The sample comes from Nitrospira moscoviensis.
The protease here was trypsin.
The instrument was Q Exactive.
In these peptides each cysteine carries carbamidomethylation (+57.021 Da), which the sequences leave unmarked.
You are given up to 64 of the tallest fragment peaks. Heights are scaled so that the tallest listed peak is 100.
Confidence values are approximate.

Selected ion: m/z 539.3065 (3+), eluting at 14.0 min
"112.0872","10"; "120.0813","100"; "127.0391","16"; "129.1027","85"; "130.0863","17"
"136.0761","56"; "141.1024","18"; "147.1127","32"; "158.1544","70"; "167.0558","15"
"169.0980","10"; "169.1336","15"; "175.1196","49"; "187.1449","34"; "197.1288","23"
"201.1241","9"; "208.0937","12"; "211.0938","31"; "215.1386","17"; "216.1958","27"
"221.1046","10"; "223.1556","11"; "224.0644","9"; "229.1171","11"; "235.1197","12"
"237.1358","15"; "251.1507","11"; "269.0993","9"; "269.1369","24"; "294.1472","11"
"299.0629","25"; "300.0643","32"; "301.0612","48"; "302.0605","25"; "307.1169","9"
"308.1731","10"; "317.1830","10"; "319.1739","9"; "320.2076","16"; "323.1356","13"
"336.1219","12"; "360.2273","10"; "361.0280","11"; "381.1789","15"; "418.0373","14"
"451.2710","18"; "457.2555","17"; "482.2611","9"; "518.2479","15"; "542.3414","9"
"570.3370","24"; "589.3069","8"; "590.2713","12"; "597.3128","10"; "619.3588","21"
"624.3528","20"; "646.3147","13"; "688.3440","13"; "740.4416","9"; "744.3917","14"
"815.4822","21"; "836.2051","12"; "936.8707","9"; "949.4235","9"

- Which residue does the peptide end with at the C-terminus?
  Lysine [K].

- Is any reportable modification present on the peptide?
  Yes; oxidation on M13.

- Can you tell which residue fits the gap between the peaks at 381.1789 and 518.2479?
  The peaks are 137.0690 apart, matching histidine (H) with residue mass 137.0589.

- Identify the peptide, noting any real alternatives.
  TLVHPAPVIAVHM(+15.99)SK (99%)

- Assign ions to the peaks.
  129.1027 is y1-H2O | 130.0863 is y1-NH3 | 147.1127 is y1 | 187.1449 is a2 | 197.1288 is b2-H2O | 215.1386 is b2 | 317.1830 is y3-CH4SO | 381.1789 is y3 | 451.2710 is b4 | 518.2479 is y4 | 619.3588 is b6 | 688.3440 is y6 | 815.4822 is b8

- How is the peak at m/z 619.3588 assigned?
  That's b6 at m/z 619.3588, in other words the first 6 residues (TLVHPA), charge 1+.

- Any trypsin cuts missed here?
  Missed cleavages: none.

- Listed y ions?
  y1, y3, y4 and y6.